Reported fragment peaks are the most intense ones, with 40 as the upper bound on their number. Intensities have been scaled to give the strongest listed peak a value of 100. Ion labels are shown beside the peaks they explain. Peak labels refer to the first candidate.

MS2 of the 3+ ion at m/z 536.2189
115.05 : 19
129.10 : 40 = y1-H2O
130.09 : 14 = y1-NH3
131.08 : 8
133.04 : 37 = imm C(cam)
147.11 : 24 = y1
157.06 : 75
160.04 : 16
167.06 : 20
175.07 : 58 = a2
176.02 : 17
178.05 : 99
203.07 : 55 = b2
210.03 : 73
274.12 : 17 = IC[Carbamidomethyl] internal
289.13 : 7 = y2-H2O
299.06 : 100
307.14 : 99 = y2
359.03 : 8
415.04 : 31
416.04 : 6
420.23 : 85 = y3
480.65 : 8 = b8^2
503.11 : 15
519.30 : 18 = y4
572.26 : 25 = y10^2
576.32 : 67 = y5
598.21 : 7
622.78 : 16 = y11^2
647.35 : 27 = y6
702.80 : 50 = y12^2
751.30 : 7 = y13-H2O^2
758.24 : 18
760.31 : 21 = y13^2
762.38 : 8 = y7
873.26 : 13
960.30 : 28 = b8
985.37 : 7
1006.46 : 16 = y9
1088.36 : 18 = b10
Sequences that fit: {"SDC[Carbamidomethyl]THDEDAGVIC[Carbamidomethyl]K": "99%"}
Modifications: carbamidomethylation on C3 and carbamidomethylation on C13
Elemental formula: C62H99N19O27S2
Precursor error: -3.1 ppm
Share of listed intensity explained: 58%
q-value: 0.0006
Organism: Homo sapiens
Order not shown by the fragments: D6-E7

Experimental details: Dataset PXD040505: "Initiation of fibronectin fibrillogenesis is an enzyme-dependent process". organism=Homo sapiens. The proteins were cleaved with trypsin. For these spectra the fragmentation method was HCD.